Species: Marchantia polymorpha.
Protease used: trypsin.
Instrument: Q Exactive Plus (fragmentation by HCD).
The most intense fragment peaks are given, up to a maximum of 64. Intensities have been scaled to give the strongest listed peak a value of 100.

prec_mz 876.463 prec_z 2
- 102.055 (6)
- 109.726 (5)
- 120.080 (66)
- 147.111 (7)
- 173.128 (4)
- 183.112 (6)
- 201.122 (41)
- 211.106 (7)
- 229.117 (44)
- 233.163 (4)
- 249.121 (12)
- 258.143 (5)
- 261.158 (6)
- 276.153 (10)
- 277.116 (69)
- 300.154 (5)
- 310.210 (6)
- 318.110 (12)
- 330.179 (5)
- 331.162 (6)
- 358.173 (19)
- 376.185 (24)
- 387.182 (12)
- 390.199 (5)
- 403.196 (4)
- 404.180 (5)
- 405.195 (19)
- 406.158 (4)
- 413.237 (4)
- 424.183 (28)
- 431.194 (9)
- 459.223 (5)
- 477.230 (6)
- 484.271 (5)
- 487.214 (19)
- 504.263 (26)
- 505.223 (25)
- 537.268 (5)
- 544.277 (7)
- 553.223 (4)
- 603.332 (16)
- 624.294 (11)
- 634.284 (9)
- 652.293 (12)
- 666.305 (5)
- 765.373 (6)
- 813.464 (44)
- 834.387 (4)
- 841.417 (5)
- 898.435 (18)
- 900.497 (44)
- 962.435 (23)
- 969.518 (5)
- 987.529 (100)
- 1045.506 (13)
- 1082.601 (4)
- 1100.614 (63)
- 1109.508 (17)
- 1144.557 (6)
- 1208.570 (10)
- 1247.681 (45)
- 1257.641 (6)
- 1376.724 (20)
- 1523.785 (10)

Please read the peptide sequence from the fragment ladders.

The precursor ion (m/z 876.463, charge 2+) has a neutral mass of 1750.911 Da.

y series (read from the C-terminus; start 19.018, water plus a proton):
y1 147.111: +128.093 = K
y2 276.153: +129.042 = E
y3 405.195: +129.042 = E
y4 504.263: +99.068 = V
y5 603.332: +99.069 = V
y7 813.464: +210.132 = possibly L/I + P (order not shown)
y8 900.497: +87.033 = S
y9 987.529: +87.032 = S
y10 1100.614: +113.085 = L/I
y11 1247.681: +147.067 = F
y12 1376.724: +129.043 = E
y13 1523.785: +147.061 = F
From the final y ion to the whole peptide (MH+): 228.13 = residues left unassigned

From a start of one proton (1.007), the b ions read from the N-terminal end:
b2 229.117: +228.110 = possibly D + L/I, or E + V, or M + P (order not shown)
b3 376.185: +147.068 = F
b4 505.223: +129.038 = E
b5 652.293: +147.070 = F
b6 765.373: +113.080 = L/I

These singly charged ions give only part of the sequence: {228.110}FEFLSS{210.132}VVEEK. Each L may be isoleucine.

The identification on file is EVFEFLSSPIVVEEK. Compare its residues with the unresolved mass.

Gap 228.110 -> EV (228.111)
Gap 210.132 -> PI (210.137)
Whole peptide: calculated 1750.903 Da, measured 1750.911.

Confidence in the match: 99%
Peak annotations: [(102.055, "a1"), (120.080, "Imm-F"), (147.111, "y1"), (201.122, "a2"), (211.106, "b2-H2O"), (229.117, "b2"), (233.163, "int. FL-CO"), (249.121, "int. FE-CO"), (258.143, "y2-H2O"), (261.158, "int. FL"), (276.153, "y2"), (277.116, "int. FE"), (310.210, "int. PIV"), (358.173, "b3-H2O"), (376.185, "b3"), (387.182, "y3-H2O"), (390.199, "int. EFL"), (405.195, "y3"), (424.183, "int. FEF"), (477.230, "a4"), (487.214, "b4-H2O"), (504.263, "y4"), (505.223, "b4"), (537.268, "int. FEFL"), (603.332, "y5"), (624.294, "a5"), (634.284, "b5-H2O"), (652.293, "b5"), (765.373, "b6"), (813.464, "y7"), (900.497, "y8"), (969.518, "y9-H2O"), (987.529, "y9"), (1082.601, "y10-H2O"), (1100.614, "y10"), (1247.681, "y11"), (1376.724, "y12"), (1523.785, "y13")]